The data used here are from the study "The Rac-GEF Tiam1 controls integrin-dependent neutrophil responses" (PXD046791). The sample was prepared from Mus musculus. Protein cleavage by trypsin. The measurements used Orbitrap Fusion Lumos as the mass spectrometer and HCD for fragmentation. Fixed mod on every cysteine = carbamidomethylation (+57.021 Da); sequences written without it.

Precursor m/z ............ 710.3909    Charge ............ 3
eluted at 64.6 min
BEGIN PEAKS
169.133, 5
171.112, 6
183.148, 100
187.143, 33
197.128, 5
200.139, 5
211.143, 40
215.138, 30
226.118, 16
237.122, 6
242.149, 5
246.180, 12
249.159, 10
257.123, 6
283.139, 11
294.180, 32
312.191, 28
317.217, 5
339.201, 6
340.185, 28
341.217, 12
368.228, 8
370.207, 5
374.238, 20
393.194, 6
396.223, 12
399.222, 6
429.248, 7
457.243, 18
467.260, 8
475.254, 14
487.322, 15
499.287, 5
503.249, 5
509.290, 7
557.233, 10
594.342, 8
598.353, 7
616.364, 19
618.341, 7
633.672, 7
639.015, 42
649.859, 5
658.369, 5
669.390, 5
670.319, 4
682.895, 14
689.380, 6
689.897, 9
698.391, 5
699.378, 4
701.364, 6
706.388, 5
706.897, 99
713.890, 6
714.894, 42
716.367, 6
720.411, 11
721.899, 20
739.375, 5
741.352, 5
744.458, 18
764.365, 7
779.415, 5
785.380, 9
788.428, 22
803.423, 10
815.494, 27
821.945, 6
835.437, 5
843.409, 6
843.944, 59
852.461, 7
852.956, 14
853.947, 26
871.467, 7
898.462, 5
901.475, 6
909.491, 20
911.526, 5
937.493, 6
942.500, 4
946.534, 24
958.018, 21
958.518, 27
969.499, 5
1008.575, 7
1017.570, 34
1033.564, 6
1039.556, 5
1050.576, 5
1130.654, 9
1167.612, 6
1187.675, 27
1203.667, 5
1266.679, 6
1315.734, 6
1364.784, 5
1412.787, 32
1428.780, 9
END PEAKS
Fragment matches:
246.18	y2 +VK
317.22	y3 +A
374.24	y4 +G
487.32	y5 +I
616.36	y6 +E
744.46	y7 +K
815.49	y8 +A
946.53	y9 +M
1017.57	y10 +A
509.29	y10^2
1130.65	y11 +L
1187.68	y12 +G
594.34	y12^2
1315.73	y13 +Q
658.37	y13^2
1412.79	y14 +P
706.90	y14^2
788.43	y15^2 +Y
852.96	y16^2 +T[Formyl]
909.49	y17^2 +I
958.02	y18^2 +P
639.02	y18^3
215.14	b2 +LT
312.19	b3 +P
598.35	y6-H2O
649.86	y13-NH3^2
698.39	y14-NH3^2
843.94	y16-H2O^2
197.13	b2-H2O
294.18	b3-H2O
898.46	b17-NH3^2
187.14	a2
171.11	int(GL)
183.15	int(PI-CO)
200.14	int(AK)
211.14	int(PI)
226.12	int(PQ)
242.15	int(GLA)
283.14	int(PQG)
340.19	int(PIT[Formyl])
341.22	int(IGAV)
370.21	int(QGLA)
396.22	int(PQGL)
467.26	int(PQGLA)
503.25	int(PIT[Formyl]Y)
958.52	y18^2+i
Match: LTPIT[Formyl]YPQGLAMAKEIGAVK - strong, 90%
Mods: formylation on T5
Molecular formula: C97H161N23O28S
Precursor error: -4.4 ppm
Share of listed intensity explained: 69%
Bonds covered: 17 of 19
Protein's organism: Mus musculus